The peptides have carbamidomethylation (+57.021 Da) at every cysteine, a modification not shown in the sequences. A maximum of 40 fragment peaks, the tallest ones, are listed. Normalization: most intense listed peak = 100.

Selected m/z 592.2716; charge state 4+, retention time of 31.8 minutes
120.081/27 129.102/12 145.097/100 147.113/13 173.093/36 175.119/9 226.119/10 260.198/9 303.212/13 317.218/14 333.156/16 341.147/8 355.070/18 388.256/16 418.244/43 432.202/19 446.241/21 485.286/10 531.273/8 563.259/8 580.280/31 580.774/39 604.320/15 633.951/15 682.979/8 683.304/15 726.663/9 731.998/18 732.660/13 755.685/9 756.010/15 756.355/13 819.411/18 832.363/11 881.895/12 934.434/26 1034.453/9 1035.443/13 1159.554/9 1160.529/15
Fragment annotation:
147.113 y1
303.212 y2
418.244 y3
604.320 y4
819.411 y6
934.434 y7
1160.529 y9
580.774 y9(2+)
832.363 y13(2+)
633.951 y15(3+)
682.979 y16(3+)
731.998 y17(3+)
755.685 y18(3+)
173.093 b2
432.202 b7(2+)
881.895 b15(2+)
129.102 y1-H2O
145.097 a2
341.147 internal NPQ[+0.9840]
531.273 internal FFHV
120.081 immonium F
Interpretation: TAFFHVCTQNPQ[+0.9840]DSQWDRK (45%); alternatively TAFFHVCTQN[+0.9840]PQDSQWDRK (25%); alternatively TAFFHVCTQ[+0.9840]NPQDSQWDRK (25%)
Same sequence; the site is what is uncertain.
Observed mass: 2365.057 Da

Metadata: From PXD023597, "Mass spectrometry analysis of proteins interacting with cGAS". The biological material was derived from Homo sapiens. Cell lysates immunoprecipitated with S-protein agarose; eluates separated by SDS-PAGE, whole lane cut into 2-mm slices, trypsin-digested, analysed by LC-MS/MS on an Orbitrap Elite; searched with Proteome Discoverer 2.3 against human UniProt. The enzyme used for digestion was trypsin. Precursors were fragmented using HCD; instrument: LTQ Orbitrap Elite.